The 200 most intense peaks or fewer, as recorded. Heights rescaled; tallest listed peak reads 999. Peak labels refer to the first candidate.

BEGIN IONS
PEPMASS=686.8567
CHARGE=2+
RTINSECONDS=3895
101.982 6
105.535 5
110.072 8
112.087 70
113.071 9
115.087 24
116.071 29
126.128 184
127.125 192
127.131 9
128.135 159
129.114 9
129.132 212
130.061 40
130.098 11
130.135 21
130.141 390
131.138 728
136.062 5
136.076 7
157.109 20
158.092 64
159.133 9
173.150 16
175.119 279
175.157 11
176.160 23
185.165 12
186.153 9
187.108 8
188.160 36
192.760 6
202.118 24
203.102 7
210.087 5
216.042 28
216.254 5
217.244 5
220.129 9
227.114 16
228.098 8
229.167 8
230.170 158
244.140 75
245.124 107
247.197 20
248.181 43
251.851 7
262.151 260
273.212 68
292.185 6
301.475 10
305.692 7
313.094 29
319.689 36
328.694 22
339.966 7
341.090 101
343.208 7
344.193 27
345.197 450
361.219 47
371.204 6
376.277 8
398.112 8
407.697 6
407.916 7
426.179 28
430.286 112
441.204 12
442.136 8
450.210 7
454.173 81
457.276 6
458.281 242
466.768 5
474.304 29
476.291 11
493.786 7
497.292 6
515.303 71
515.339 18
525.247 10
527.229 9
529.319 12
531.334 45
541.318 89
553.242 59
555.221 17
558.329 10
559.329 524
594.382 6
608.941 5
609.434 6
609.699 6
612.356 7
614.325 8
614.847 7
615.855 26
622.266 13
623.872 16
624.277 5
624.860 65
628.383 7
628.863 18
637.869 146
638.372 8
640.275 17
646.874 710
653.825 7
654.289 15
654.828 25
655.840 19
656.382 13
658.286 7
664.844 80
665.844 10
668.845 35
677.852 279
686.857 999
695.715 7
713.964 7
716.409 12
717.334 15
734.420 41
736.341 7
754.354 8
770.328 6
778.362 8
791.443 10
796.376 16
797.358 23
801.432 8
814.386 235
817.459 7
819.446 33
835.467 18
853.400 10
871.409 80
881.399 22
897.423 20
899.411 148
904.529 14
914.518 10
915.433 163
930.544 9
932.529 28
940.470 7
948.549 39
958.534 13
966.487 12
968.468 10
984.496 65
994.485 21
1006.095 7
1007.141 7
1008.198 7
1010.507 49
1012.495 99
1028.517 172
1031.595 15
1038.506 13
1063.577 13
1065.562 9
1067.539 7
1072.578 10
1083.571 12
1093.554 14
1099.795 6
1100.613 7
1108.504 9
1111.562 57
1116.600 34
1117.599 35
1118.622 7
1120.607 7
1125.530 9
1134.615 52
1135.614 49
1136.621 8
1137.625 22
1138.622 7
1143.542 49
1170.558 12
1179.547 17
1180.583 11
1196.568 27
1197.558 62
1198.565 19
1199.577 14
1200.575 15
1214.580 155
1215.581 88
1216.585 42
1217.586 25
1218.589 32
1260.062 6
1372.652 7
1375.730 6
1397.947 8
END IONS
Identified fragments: 175.119 (y1), 262.151 (y2), 361.219 (y3), 474.304 (y4), 717.334 (y5), 814.386 (y6), 407.697 (y6 2+), 915.433 (y7), 1028.517 (y8), 345.197 (b1), 458.281 (b2), 559.329 (b3), 656.382 (b4), 899.411 (b5), 1012.495 (b6), 1111.562 (b7), 157.109 (y1-H2O), 158.092 (y1-NH3), 244.140 (y2-H2O), 245.124 (y2-NH3), 343.208 (y3-H2O), 344.193 (y3-NH3), 457.276 (y4-NH3), 796.376 (y6-H2O), 797.358 (y6-NH3), 897.423 (y7-H2O), 1010.507 (y8-H2O), 541.318 (b3-H2O), 881.399 (b5-H2O), 994.485 (b6-H2O), 1093.554 (b7-H2O), 1180.583 (b8-H2O), 430.286 (a2), 531.334 (a3), 628.383 (a4), 984.496 (a6), 1083.571 (a7), 637.869 (p-H3PO4 2+), 677.852 (p-H2O 2+), 686.857 (p 2+), 187.108 (internal VS), 313.094 (internal PY(ph)-CO), 341.090 (internal PY(ph)), 442.136 (internal TPY(ph)), 454.173 (internal PY(ph)L), 553.242 (internal PY(ph)LV), 555.221 (internal ITPY(ph)), 640.275 (internal PY(ph)LVS), 112.087 (Imm-R-NH3), 129.114 (Imm-R), 136.076 (Imm-Y), 216.042 (Imm-Y(ph)), 230.170 (intact tag), 126.128 (tag reporter), 127.125 (tag reporter), 127.131 (tag reporter), 128.135 (tag reporter), 129.132 (tag reporter), 130.135 (tag reporter), 130.141 (tag reporter), 131.138 (tag reporter), 638.372 (p-H3PO4 2+ isotope)
ID: (tmt)-DITPY(ph)LVSR
P(correct): 0.99
Chemical formula: C56[13C]4H99N13[15N]O20P; Calculated monoisotopic mass: 1371.7002 Da; Error: -1.0 ppm; Share of listed intensity explained: 70%; Backbone bonds with an ion: 8 of 8; Source protein: Serine/threonine-protein kinase PRP4 homolog (PRP4K, Q13523); Species: Homo sapiens; Measured neutral mass: 1371.699 Da; Stretches of unproven order: none

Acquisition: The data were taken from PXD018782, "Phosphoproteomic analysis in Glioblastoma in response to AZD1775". Sample from Homo sapiens. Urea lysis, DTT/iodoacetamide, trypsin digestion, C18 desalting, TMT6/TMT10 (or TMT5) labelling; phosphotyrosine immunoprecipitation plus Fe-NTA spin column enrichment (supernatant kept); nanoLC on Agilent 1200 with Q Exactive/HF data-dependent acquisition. Sample conditions: strain: patient-derived xenograft line GBM84; material: glioblastoma xenograft tumour tissue; health: glioblastoma; method: TMT6plex labelling. Digestion was done with trypsin. Fragment ions were generated by HCD.